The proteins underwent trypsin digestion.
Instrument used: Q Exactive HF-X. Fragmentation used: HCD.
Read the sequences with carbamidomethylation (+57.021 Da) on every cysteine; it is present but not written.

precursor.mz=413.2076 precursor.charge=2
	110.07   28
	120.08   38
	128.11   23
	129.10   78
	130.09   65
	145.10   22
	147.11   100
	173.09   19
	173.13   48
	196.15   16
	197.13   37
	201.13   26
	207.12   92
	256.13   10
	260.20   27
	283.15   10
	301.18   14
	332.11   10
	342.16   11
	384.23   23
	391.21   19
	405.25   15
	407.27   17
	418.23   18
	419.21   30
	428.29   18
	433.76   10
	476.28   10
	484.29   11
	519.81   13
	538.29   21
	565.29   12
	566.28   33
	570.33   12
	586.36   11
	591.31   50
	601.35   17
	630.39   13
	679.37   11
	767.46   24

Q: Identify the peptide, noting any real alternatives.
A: SFDESLK
Probability correct: 95%
Next best: none in contention

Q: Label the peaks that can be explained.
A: 147.11 (y1); 260.20 (y2); 476.28 (y4); 591.31 (y5); 129.10 (y1-H2O); 130.09 (y1-NH3); 207.12 (a2); 120.08 (Imm-F)

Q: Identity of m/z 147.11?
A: It is y1 at m/z 147.11: the last residue (K), charge 1+.

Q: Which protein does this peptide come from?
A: Aldo/keto reductase (CKN69_04545, A0A5F0MG25, Carnobacterium divergens), residues 87 to 93.